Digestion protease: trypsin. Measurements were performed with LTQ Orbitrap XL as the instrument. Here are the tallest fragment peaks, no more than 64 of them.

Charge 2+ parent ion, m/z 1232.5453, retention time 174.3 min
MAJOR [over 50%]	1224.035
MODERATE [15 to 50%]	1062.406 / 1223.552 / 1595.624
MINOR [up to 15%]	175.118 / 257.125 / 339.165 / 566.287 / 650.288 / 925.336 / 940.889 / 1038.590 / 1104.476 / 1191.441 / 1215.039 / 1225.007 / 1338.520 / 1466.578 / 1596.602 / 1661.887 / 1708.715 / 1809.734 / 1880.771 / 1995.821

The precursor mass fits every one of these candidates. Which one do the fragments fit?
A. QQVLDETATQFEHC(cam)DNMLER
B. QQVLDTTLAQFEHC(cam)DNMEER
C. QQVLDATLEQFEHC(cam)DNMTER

It is C, QQVLDATLEQFEHC(cam)DNMTER. Matched b and y ions per candidate: 6 for A, 6 for B and 15 for C.

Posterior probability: 0.99
Fragment assignments: 175.118 -> y1, 257.125 -> b2, 339.165 -> b3-NH3, 566.287 -> b5-H2O, 650.288 -> y5, 925.336 -> y7, 940.889 -> y15++, 1062.406 -> y8, 1104.476 -> y18++, 1191.441 -> y9, 1223.552 -> p-H2O++, 1224.035 -> p-NH3++, 1338.520 -> y10, 1466.578 -> y11, 1595.624 -> y12, 1708.715 -> y13, 1809.734 -> y14, 1880.771 -> y15, 1995.821 -> y16